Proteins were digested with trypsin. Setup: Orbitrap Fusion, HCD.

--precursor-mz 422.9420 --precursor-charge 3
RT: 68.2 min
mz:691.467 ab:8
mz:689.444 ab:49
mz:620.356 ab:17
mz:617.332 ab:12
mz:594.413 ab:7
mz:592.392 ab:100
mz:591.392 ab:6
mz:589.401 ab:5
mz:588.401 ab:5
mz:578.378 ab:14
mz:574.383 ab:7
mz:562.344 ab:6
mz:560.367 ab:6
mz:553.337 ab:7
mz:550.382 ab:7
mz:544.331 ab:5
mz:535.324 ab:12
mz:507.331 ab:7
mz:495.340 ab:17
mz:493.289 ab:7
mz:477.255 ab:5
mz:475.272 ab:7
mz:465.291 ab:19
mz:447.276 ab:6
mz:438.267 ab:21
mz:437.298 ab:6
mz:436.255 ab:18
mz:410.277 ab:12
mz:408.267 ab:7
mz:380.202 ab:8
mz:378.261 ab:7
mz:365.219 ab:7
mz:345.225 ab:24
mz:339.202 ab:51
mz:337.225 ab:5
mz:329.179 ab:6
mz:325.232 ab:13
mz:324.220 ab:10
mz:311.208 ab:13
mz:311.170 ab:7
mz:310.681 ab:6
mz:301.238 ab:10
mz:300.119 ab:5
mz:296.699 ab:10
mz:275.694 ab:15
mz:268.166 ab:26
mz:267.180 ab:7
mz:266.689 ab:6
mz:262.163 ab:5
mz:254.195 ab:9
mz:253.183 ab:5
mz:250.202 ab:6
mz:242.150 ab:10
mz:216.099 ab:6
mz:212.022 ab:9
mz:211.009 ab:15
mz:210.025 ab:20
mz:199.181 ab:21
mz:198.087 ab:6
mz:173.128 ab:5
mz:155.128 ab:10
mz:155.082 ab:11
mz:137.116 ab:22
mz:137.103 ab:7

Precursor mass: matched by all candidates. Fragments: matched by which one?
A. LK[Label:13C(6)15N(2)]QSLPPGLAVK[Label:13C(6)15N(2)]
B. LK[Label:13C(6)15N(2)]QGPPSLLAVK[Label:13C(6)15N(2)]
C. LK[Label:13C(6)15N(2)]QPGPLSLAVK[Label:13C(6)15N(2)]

A, namely LK[Label:13C(6)15N(2)]QSLPPGLAVK[Label:13C(6)15N(2)]. Tally of matched b and y ions: 12 for A, 5 for B and 5 for C.

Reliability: confident, 99%
Peaks accounted for: 592.392 [y6], 339.202 [PGLA internal], 689.444 [y7], 268.166 [PGL internal], 345.225 [y7^2+], 137.116 [y1-H2O], 465.291 [b4], 436.255 [PPGLA internal], 495.340 [y5], 578.378 [b5], 325.232 [y3], 535.324 [PPGLAV internal], 242.150 [GLA internal], 155.128 [y1], 296.699 [y6^2+], 254.195 [y2], 365.219 [LPPG internal], 550.382 [a5], 378.261 [b3], 447.276 [b4-H2O], 250.202 [b2], 437.298 [a4], 560.367 [b5-H2O]